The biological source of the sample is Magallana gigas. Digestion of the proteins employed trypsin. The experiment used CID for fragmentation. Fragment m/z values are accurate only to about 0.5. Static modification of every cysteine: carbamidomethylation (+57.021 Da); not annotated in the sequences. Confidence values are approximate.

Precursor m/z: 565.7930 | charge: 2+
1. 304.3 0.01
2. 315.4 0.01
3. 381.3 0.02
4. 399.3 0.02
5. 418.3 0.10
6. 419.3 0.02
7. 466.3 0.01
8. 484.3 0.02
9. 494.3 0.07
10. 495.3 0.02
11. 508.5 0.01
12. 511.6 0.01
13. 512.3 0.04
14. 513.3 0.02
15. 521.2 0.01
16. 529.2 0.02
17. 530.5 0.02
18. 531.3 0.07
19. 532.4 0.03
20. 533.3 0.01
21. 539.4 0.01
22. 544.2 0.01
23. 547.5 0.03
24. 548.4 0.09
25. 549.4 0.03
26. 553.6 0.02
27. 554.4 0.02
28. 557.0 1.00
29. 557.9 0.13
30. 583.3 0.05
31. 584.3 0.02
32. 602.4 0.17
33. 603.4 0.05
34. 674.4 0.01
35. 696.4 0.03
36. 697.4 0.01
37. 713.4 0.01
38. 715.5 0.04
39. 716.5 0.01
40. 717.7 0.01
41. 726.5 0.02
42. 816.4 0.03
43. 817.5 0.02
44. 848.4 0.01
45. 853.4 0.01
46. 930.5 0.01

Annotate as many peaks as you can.
399.3 (b4-17) | 418.3 (y3) | 419.3 (y3 M+1) | 512.3 (b5-17) | 531.3 (y4) | 532.4 (y4 M+1) | 557.0 (precursor-18^2) | 583.3 (b6-17) | 602.4 (y5) | 603.4 (y5 M+1) | 696.4 (b7-17) | 715.5 (y6) | 716.5 (y6 M+1) | 816.4 (y7) | 817.5 (y7 M+1)

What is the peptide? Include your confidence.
{"QGETLAINER": 0.99}